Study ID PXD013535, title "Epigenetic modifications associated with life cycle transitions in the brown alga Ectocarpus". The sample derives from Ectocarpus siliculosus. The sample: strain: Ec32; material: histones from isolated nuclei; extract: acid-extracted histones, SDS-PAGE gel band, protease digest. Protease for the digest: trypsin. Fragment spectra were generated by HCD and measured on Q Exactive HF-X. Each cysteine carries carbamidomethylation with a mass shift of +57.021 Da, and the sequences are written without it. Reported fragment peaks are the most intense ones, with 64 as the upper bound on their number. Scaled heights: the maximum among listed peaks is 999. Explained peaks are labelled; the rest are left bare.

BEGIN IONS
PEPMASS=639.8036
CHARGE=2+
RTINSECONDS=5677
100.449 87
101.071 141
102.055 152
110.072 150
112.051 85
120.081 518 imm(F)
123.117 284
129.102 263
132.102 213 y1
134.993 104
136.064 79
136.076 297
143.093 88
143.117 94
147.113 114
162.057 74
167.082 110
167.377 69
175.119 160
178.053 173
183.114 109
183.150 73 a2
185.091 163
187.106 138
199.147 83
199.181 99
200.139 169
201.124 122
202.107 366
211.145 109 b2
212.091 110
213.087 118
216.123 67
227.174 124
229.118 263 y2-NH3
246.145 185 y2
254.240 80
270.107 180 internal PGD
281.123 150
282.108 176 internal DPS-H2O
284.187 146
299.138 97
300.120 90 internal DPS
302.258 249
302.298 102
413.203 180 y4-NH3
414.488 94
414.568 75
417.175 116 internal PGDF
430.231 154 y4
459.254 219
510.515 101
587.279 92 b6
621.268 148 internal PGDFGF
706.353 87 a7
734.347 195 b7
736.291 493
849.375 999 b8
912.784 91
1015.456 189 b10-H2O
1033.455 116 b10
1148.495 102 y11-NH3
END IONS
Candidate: IPGDFGFDPSNL (0.99)
Modifications: none; Calculated monoisotopic mass: 1277.5928 Da; Precursor error: -0.1 ppm; Explained intensity: 41%; From protein: Light harvesting complex protein (LHCP34, D7FWB9); Position in protein: 154-165; Protein's organism: Ectocarpus siliculosus; Observed mass: 1277.593 Da; Cleavage: one end was not made by the enzyme; Order taken from the database: I1-P2, G3-G6, P9-S10